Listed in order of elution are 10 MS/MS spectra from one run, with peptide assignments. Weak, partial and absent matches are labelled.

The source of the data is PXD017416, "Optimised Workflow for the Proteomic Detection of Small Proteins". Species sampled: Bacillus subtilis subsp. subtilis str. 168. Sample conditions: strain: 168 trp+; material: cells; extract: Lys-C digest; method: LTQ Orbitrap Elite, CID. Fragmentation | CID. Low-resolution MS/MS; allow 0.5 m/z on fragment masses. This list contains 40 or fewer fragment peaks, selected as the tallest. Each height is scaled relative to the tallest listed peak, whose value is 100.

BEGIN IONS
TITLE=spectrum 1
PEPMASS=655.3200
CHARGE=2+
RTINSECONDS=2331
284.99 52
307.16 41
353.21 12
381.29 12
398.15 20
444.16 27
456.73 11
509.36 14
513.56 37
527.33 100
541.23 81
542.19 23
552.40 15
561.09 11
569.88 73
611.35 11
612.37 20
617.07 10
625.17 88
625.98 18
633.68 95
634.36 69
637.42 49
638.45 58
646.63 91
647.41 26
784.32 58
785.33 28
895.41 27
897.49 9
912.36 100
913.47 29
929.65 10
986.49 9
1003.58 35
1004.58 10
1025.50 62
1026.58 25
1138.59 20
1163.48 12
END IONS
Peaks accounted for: y2 = 307.16; y3 = 444.16; y4 = 541.23; y6 = 784.32; y7 = 912.36; y7++ = 456.73; y8 = 1025.50; y8++ = 513.56; y9 = 1138.59; y9++ = 569.88; b2 = 284.99; b3 = 398.15; b8 = 1003.58; b9 = 1163.48; y7-NH3 = 895.41; b3-NH3 = 381.29; b4-NH3 = 509.36; b8-NH3 = 986.49; precursor-H2O++ = 646.63; y4 iso1 = 542.19; y6 iso1 = 785.33; y7 iso1 = 913.47; b8 iso1 = 1004.58; y8 iso1 = 1026.58
Peptide: (carb)-QILQENPHC(cam)K
Estimated probability: 90%

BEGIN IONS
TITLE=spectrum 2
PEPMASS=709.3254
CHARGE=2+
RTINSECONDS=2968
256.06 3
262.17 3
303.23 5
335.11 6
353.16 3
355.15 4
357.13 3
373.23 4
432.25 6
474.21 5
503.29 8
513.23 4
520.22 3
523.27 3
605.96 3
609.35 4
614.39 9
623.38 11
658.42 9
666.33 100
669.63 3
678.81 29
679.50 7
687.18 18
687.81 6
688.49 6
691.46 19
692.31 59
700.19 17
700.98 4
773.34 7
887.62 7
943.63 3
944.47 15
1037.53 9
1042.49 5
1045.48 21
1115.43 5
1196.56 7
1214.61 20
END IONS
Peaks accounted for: y3 = 303.23; y4 = 432.25; y6 = 658.42; y7 = 773.34; y9 = 944.47; y10 = 1045.48; y10++ = 523.27; y12++ = 623.38; b3 = 373.23; b4 = 474.21; b10 = 1115.43; b11 = 1214.61; y12-H2O++ = 614.39; b2-H2O = 256.06; b3-H2O = 355.15; b5-H2O = 513.23; b11-H2O = 1196.56; a5 = 503.29; precursor-H2O++ = 700.19
Peptide: (carb)-ETVTGNDPEEVGK
Estimated probability: 85%

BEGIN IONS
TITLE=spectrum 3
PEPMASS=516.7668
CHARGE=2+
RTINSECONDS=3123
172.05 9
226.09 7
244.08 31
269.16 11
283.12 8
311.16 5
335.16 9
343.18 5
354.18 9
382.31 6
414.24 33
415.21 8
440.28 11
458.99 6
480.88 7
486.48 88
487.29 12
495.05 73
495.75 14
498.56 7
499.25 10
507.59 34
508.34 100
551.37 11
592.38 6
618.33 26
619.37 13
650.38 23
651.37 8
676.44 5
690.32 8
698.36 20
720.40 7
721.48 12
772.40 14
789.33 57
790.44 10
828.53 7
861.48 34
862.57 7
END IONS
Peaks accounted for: y2 = 244.08; y3 = 343.18; y4 = 414.24; y5 = 551.37; y6 = 698.36; y7 = 861.48; b1 = 172.05; b2 = 335.16; b5 = 690.32; b6 = 789.33; y2-H2O = 226.09; b6-NH3 = 772.40; precursor-H2O++ = 507.59; y4 iso1 = 415.21; b6 iso1 = 790.44; y7 iso1 = 862.57
Peptide: (carb)-QYFHAVPK
Estimated probability: 85%

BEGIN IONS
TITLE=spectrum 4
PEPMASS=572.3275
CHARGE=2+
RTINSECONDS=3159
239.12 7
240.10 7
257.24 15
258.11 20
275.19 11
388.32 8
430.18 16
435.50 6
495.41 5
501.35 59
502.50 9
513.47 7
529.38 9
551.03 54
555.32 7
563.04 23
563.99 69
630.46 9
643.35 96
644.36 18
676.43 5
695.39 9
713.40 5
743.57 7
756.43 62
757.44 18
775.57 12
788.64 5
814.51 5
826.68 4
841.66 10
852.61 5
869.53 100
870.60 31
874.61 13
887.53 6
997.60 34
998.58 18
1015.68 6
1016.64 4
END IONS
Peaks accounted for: y2 = 275.19; y3 = 388.32; y4 = 501.35; y7 = 788.64; y8 = 887.53; b6 = 643.35; b7 = 756.43; b8 = 869.53; b9 = 997.60; y2-NH3 = 258.11; y9-H2O++ = 513.47; b2-H2O = 239.12; b2-NH3 = 240.10; b8-NH3 = 852.61; b2 or y2-H2O = 257.24; y4 iso1 = 502.50; b6 iso1 = 644.36; b7 iso1 = 757.44; b8 iso1 = 870.60; b9 iso1 = 998.58
Peptide: (carb)-GRVTADLIQK
Estimated probability: 75%

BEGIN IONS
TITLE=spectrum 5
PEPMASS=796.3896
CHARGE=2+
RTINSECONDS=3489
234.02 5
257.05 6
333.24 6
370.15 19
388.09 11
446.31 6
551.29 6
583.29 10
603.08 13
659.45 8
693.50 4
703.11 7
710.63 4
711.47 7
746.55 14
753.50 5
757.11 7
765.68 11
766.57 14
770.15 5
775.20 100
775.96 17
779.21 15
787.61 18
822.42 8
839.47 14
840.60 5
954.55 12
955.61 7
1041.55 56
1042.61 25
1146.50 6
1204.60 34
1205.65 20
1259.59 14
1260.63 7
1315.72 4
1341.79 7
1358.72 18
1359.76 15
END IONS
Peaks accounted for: y2 = 234.02; y3 = 333.24; y4 = 446.31; y5 = 583.29; y6 = 711.47; y7 = 839.47; y8 = 954.55; y9 = 1041.55; y10 = 1204.60; y10++ = 603.08; y11++ = 659.45; y12++ = 703.11; y13++ = 746.55; b4 = 388.09; b5 = 551.29; b7 = 753.50; b10 = 1146.50; b11 = 1259.59; b12 = 1358.72; y6-H2O = 693.50; y7-NH3 = 822.42; b3-H2O = 257.05; b4-H2O = 370.15; precursor-H2O++ = 787.61; y7 iso1 = 840.60; y8 iso1 = 955.61; y9 iso1 = 1042.61; y10 iso1 = 1205.65; b11 iso1 = 1260.63; b12 iso1 = 1359.76
Peptide: (carb)-GSSLYSDQQHLVSK
Estimated probability: 90%

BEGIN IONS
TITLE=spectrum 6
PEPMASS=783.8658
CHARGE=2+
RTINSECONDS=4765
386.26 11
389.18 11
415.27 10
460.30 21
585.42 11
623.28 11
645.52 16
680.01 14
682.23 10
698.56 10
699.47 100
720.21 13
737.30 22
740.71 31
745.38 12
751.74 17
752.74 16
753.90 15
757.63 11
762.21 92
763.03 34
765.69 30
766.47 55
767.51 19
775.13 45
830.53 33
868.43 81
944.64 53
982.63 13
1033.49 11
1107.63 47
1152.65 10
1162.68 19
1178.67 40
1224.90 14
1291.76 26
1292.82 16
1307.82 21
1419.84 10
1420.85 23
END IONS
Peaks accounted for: y6 = 699.47; y7 = 830.53; y8 = 944.64; y9 = 1107.63; y10 = 1178.67; b3 = 389.18; b4 = 460.30; b5 = 623.28; b6 = 737.30; b7 = 868.43; b12 = 1420.85; y5-NH3 = 585.42; y11-H2O++ = 645.52; y11 or b11 = 1307.82; precursor-H2O++ = 775.13
Peptide: (cam)-MAEAYNMPVENIK
Estimated probability: 70%

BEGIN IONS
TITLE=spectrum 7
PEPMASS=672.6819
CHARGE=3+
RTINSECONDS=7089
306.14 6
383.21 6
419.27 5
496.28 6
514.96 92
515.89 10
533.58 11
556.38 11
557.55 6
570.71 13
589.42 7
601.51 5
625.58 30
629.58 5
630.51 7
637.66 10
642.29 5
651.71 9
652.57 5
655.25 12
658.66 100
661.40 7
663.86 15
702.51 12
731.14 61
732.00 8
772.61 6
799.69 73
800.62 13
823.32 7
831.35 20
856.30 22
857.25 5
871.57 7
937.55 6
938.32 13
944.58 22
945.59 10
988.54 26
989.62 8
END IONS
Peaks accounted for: y10++ = 514.96; y13++ = 702.51; y14++ = 731.14; y15++ = 799.69; y15+++ = 533.58; y16++ = 856.30; y17++ = 937.55; y17+++ = 625.58; b2 = 306.14; b3 = 419.27; b4 = 556.38; b8 = 988.54; b11++ = 658.66; b8 iso1 = 989.62
Peptide: (carb)-VYIHGFLDGRDVGPQTAK
Estimated probability: 40%

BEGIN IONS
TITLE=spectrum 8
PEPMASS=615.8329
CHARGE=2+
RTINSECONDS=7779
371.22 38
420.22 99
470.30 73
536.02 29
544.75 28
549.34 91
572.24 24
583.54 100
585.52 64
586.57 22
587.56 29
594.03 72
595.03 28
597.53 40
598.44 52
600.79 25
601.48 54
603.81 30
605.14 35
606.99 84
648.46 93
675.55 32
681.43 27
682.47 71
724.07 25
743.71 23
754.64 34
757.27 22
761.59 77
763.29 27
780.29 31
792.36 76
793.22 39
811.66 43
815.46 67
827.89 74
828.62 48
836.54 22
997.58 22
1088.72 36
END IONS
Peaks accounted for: y4 = 420.22; y5 = 549.34; y6 = 648.46; y7 = 761.59; y10 = 1088.72; y10++ = 544.75; b3 = 371.22; b4 = 470.30; b5 = 583.54; b6 = 682.47; b7 = 811.66; b9 = 997.58; y10-H2O++ = 536.02; precursor-H2O++ = 606.99
Peptide: (carb)-VVEVLVEGESK
Estimated probability: 90%

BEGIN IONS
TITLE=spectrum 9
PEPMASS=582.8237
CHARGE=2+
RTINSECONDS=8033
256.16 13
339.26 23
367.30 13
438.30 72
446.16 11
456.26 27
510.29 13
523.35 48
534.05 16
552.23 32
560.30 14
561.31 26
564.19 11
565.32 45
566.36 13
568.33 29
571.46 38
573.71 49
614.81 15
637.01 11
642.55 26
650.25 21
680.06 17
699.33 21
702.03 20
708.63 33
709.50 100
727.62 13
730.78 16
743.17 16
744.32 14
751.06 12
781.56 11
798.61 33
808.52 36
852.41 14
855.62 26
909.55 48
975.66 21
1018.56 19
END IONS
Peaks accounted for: y3 = 367.30; y5 = 523.35; y6 = 709.50; y7 = 808.52; y8 = 909.55; b2 = 256.16; b4 = 456.26; b5 = 642.55; b6 = 699.33; b7 = 798.61; b8 = 855.62; b9 = 1018.56; b3-H2O = 339.26; b4-H2O = 438.30; precursor-H2O++ = 573.71
Peptide: (carb)-IVTVWGVGYK
Estimated probability: 85%

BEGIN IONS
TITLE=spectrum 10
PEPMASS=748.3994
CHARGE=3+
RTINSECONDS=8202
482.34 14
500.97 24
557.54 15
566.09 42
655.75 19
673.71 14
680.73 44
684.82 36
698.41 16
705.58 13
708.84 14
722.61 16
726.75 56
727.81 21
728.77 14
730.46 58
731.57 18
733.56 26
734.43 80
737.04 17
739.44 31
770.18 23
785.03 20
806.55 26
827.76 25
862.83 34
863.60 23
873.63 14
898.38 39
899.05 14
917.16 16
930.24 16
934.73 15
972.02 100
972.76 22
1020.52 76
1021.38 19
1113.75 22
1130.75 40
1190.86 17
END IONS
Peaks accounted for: y8 = 806.55; y9 = 934.73; y11 = 1130.75; y11++ = 566.09; y16++ = 873.63; y17++ = 930.24; b9++ = 500.97; b10 = 1113.75; b12++ = 655.75
Peptide: (carb)-GGNLLDHIHLPVQSGSSEVLK
Estimated probability: 30%